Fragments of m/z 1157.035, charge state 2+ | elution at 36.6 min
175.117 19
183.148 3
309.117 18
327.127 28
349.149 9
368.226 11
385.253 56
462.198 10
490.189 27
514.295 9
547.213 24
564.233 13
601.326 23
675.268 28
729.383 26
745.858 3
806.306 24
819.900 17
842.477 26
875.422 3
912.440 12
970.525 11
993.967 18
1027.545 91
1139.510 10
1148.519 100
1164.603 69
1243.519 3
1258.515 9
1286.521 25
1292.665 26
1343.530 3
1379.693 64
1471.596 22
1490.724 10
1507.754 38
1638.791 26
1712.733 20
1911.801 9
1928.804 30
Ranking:
1. (pyro)-QSQYGQMQSQHGQLQSEPIR, 99%
Modified residues: cyclisation to pyroglutamate on the N-terminus; Formula: C96H149N31O34S; Monoisotopic mass: 2312.0604 Da; Explained intensity: 93%; Stretches of unproven order: Q1-Q3, P18-I19
Fragment annotation: p-NH3^2+ at 1148.519 | y9 at 1027.545 | y10 at 1164.603 | y12 at 1379.693 | y3 at 385.253 | y13 at 1507.754 | b17 at 1928.804 | b6 at 675.268 | b3 at 327.127 | b4 at 490.189 | y14 at 1638.791 | y11 at 1292.665 | y6 at 729.383 | b11 at 1286.521 | b7 at 806.306 | b5 at 547.213 | y5 at 601.326 | b13 at 1471.596 | b15 at 1712.733 | y1 at 175.117 | b3-H2O at 309.117 | y17^2+ at 993.967 | y14^2+ at 819.900 | y16^2+ at 912.440 | y8 at 970.525 | y3-NH3 at 368.226 | y13-NH3 at 1490.724 | a4 at 462.198 | internal-QYG at 349.149 | y4 at 514.295 | a11 at 1258.515 | y15-NH3^2+ at 875.422 | b12 at 1343.530

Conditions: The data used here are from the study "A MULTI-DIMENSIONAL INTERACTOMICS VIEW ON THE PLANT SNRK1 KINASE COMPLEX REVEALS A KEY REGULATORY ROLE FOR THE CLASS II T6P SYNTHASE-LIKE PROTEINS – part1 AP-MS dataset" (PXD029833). The sample was obtained from Arabidopsis thaliana. Proteolysis: trypsin.